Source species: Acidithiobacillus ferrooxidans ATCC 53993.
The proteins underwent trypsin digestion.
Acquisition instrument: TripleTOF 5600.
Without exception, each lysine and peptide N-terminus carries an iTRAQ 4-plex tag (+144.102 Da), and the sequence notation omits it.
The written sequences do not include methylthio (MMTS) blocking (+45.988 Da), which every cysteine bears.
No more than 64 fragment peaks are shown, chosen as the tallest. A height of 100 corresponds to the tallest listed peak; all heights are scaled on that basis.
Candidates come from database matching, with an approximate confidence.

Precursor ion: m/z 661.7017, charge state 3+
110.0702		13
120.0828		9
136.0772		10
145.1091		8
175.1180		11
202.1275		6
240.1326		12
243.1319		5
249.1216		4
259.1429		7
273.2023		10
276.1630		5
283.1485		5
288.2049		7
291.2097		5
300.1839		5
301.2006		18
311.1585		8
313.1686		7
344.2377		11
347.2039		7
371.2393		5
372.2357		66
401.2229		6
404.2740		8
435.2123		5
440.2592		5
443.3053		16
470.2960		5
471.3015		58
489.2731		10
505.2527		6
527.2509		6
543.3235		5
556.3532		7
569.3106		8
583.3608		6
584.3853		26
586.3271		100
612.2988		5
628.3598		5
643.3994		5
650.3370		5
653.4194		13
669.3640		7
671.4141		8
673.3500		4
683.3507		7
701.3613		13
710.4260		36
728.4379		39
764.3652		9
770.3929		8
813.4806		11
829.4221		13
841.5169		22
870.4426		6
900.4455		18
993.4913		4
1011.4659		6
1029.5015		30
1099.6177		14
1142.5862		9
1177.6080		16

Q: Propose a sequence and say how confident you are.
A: GVAVLSGILEAQDPAAATR
How sure: almost certain, 99%

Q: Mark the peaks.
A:
* 145.1091 = whole tag
* 175.1180 = y1
* 202.1275 = b1
* 240.1326 = int PAA
* 243.1319 = int LE
* 259.1429 = y2-NH3
* 273.2023 = a2
* 276.1630 = y2
* 301.2006 = b2
* 344.2377 = a3
* 347.2039 = y3
* 372.2357 = b3
* 443.3053 = a4
* 471.3015 = b4
* 489.2731 = y5
* 569.3106 = y6-NH3
* 584.3853 = b5
* 586.3271 = y6
* 653.4194 = b6-H2O
* 671.4141 = b6
* 683.3507 = y7-H2O
* 701.3613 = y7
* 710.4260 = b7-H2O
* 728.4379 = b7
* 829.4221 = y8
* 841.5169 = b8
* 900.4455 = y9
* 1011.4659 = y10-H2O
* 1029.5015 = y10
* 1142.5862 = y11

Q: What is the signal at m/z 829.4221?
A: The annotation at m/z 829.4221 is y8, which stands for the last 8 residues (QDPAAATR), charge 1+.

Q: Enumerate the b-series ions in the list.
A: b1, b2, b3, b4, b5, b6, b7 and b8.

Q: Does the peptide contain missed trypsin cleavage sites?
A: Zero.